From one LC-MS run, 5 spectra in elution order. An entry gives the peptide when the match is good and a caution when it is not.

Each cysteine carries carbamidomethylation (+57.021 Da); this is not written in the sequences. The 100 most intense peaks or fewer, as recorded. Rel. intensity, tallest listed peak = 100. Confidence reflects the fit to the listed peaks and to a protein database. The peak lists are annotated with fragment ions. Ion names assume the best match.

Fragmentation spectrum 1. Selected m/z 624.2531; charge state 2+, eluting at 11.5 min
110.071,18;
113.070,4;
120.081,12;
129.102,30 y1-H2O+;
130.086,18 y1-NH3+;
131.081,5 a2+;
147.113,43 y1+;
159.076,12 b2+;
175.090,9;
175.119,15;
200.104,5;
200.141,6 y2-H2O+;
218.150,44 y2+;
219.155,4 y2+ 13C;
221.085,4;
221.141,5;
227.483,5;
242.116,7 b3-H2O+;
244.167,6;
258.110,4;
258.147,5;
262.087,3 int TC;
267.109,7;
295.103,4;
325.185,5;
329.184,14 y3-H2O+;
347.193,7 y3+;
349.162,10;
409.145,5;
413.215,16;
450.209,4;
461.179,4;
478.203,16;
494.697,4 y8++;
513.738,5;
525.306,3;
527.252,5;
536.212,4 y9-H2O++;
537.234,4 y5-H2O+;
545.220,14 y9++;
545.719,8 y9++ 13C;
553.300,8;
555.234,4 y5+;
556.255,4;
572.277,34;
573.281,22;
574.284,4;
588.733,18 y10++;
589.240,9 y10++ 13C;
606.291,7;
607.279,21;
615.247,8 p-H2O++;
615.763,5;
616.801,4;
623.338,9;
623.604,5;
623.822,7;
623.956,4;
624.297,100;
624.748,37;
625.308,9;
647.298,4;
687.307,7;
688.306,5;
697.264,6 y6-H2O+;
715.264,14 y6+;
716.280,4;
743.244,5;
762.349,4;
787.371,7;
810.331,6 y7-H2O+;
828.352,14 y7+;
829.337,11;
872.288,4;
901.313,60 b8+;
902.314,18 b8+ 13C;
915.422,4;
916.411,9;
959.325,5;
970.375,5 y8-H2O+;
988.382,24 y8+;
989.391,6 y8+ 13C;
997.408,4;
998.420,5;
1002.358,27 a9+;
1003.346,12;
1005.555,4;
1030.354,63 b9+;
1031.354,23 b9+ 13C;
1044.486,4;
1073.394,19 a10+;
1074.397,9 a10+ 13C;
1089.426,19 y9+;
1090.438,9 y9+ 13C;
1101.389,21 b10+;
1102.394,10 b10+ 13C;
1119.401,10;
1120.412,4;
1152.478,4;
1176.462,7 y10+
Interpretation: ASTCLCADEAK with a sodium ion in place of a proton (+21.982 Da); the site is not settled - fairly confident, 90%
Source protein: Alpha-2-macroglobulin like 1 (A2ML1, F1MB32)

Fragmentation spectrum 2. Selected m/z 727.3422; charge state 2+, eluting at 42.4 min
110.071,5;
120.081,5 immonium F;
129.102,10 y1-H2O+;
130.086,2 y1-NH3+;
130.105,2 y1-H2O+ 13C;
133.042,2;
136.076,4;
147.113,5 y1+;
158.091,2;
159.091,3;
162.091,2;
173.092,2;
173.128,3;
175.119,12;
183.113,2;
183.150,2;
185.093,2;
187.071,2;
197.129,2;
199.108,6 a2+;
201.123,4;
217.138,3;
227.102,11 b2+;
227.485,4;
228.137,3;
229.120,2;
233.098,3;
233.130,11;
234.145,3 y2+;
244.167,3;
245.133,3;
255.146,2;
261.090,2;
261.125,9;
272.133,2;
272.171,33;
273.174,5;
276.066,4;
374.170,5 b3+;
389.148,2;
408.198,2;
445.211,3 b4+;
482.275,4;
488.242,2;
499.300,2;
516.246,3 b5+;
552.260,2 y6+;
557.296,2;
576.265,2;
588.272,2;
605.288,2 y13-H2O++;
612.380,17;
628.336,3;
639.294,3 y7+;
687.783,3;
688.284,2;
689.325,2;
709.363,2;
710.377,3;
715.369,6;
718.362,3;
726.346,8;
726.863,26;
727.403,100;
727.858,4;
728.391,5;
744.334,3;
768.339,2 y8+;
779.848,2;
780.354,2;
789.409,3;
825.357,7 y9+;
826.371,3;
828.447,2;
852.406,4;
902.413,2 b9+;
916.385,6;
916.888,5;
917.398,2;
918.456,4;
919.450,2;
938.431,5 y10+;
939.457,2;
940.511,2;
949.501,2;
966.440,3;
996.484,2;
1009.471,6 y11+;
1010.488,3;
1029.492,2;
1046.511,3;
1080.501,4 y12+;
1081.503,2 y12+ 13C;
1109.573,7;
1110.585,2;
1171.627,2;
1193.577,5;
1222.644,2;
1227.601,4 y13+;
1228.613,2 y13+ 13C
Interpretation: PEFAALGESGSSSSK - confident, 99%
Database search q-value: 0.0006; Source protein: Fibrinogen alpha chain (FGA, P02672); Order taken from the database: P1-E2, G10-S13

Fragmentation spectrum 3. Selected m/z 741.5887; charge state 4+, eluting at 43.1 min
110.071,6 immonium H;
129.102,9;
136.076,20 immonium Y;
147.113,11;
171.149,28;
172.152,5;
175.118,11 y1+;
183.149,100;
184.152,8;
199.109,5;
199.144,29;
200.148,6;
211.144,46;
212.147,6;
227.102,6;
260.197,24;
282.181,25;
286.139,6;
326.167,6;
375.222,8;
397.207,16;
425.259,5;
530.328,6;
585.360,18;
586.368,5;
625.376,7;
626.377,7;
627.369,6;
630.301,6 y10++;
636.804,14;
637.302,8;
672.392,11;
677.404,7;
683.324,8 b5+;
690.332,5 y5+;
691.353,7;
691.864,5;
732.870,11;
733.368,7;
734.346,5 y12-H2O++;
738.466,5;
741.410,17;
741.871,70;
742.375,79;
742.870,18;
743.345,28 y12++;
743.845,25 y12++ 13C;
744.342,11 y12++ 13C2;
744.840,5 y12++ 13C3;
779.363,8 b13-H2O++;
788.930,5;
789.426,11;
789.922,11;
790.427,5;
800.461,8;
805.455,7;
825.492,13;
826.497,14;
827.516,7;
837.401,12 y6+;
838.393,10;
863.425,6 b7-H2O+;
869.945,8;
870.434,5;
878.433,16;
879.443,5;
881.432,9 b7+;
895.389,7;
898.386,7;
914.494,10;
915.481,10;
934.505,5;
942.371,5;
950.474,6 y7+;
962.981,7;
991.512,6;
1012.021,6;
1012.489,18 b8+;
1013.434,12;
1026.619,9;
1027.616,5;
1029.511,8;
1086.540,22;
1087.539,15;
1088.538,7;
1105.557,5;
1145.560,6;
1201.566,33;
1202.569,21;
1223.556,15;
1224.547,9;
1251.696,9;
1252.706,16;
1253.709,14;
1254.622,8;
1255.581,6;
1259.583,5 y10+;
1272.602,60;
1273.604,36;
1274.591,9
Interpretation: YKVEYPTMYSTDPEN[+0.9840]GHIFNCIQR - leaning, 80%

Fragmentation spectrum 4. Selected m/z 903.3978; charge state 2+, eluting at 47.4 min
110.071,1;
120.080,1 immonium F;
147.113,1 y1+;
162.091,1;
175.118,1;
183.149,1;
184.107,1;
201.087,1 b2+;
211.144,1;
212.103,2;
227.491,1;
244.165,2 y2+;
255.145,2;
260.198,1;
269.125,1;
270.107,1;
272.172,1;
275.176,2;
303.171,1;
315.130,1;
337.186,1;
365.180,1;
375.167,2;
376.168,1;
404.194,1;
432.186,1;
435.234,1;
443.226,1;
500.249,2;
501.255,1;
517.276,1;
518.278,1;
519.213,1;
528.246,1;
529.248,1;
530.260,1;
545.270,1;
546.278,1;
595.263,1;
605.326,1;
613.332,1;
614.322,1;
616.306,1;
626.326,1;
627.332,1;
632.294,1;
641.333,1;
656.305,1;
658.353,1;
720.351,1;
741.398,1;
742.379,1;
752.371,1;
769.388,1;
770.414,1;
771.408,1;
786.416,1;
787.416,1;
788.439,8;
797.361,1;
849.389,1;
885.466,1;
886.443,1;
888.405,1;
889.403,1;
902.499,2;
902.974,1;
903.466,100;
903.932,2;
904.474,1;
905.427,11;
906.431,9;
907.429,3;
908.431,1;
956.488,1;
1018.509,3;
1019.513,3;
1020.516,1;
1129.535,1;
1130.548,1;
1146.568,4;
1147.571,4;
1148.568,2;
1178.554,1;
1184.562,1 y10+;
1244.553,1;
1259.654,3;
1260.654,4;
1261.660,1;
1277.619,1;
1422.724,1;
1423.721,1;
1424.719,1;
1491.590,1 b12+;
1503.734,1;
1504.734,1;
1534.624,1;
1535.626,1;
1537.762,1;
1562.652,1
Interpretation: AEEYEFLTPMEEAPK plus a sodium ion in place of a proton (+21.982 Da), site not determined - tentative, 40%

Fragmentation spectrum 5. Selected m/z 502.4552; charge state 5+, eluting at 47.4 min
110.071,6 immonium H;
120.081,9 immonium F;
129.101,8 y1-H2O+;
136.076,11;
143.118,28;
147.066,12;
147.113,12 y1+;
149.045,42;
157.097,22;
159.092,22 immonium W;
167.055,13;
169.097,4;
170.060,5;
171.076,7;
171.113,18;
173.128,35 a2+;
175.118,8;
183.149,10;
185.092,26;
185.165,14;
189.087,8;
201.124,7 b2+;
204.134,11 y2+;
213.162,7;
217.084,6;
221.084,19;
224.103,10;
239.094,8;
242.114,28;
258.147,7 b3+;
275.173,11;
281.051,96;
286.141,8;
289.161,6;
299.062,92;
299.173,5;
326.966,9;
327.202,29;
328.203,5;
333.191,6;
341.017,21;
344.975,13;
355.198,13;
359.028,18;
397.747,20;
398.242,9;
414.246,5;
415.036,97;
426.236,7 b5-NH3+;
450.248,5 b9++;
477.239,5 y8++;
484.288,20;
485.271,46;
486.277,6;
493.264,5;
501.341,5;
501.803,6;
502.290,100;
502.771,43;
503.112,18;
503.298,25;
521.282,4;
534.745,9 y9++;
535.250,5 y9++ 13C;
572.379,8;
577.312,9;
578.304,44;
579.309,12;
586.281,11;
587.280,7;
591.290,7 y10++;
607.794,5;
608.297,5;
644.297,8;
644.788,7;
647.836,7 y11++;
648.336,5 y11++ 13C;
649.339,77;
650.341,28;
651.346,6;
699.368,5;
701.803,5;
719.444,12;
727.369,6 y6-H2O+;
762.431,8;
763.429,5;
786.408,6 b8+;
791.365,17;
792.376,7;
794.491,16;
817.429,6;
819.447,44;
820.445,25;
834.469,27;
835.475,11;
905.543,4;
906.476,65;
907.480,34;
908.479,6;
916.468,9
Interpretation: TVGGKEDVIWELLN[+0.9840]HAQEHFGK - fairly confident, 90%
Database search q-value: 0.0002; Source protein: Serotransferrin (TF, Q29443); Order taken from the database: T1-V2, G4-V8, W10-E11, H15-F20

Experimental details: In terms of species, the sample is from Bos taurus. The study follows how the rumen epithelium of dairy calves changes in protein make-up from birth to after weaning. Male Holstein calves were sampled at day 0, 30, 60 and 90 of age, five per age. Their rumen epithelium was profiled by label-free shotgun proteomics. Experimental condition: strain: Holstein; material: rumen epithelium. Protease for the digest: trypsin. Tandem mass spectra were obtained on Q Exactive HF by means of HCD fragmentation.